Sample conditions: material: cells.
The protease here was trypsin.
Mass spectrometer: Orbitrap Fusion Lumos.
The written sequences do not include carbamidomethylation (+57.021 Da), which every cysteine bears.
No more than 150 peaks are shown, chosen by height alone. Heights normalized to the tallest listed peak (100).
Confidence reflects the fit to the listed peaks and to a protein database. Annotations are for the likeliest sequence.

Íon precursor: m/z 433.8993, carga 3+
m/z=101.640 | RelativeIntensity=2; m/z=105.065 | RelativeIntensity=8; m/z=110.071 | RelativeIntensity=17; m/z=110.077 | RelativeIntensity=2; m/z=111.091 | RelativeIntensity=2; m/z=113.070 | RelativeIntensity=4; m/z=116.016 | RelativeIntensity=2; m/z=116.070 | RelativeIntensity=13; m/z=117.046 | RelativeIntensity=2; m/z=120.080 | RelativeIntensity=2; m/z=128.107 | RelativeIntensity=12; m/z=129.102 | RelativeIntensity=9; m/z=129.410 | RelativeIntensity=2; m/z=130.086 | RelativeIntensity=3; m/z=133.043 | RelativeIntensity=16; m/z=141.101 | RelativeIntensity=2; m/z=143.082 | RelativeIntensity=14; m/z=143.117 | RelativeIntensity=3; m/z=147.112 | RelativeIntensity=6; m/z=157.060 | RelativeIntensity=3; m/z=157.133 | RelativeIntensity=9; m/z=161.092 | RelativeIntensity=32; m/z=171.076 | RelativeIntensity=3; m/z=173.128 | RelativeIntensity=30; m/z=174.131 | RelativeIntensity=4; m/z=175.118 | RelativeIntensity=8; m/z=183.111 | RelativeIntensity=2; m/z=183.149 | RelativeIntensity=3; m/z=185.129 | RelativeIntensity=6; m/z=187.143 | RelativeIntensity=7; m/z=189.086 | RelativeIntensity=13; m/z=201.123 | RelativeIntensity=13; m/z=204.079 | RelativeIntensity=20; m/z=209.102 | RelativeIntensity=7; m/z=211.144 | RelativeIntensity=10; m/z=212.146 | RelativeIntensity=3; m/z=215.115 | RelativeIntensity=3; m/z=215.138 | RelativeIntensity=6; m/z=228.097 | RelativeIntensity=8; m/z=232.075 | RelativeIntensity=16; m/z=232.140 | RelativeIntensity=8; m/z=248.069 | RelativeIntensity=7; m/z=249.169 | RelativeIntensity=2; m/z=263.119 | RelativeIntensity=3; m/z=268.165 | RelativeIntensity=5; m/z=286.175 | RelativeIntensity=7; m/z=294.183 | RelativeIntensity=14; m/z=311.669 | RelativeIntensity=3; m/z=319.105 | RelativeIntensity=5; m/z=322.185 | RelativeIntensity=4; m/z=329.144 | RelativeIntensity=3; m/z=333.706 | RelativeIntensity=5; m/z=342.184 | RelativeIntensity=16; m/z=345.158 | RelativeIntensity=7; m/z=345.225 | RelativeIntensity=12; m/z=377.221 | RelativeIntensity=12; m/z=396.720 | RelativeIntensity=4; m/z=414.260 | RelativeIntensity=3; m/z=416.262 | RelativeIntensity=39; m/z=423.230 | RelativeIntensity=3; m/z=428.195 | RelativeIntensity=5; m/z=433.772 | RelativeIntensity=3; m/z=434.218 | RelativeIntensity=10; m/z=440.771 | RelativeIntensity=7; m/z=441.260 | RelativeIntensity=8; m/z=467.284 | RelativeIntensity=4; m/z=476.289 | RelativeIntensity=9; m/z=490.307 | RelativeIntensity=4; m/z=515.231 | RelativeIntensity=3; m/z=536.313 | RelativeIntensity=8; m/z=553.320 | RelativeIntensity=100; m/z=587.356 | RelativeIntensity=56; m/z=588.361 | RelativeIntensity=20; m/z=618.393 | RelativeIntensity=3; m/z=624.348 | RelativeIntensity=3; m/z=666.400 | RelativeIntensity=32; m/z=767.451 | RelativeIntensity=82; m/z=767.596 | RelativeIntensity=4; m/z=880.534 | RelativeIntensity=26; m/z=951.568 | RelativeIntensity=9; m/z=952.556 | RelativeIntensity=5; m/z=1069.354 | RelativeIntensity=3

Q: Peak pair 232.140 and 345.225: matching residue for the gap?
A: The separation is 113.085, consistent with leucine or isoleucine (L/I) at residue mass 113.084.

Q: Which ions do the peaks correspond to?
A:
y1	175.12
y2	232.14
y3	345.23
y4	416.26
y5	553.32
y6	666.40
y6^2+	333.71
y7	767.45
y8	880.53
y8^2+	440.77
y9	951.57
y9^2+	476.29
b2	189.09
y2-17	215.12
y9-18^2+	467.28
b2-18	171.08
b5-18	515.23
a2	161.09
internal AL-28	157.13
internal AL	185.13
internal LT-28	187.14
internal CA-28	204.08
internal HA	209.10
internal LT	215.14
internal CA	232.08
internal SC	248.07
internal ALT-18	268.17
internal ALT	286.18
internal SCA	319.11
internal IHA	322.19
internal CAL	345.16
imm. H	110.07
imm. C(cam)	133.04

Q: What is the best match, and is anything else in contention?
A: TSCALTIHAIGR
Confidence: 99%
Other candidates: nothing close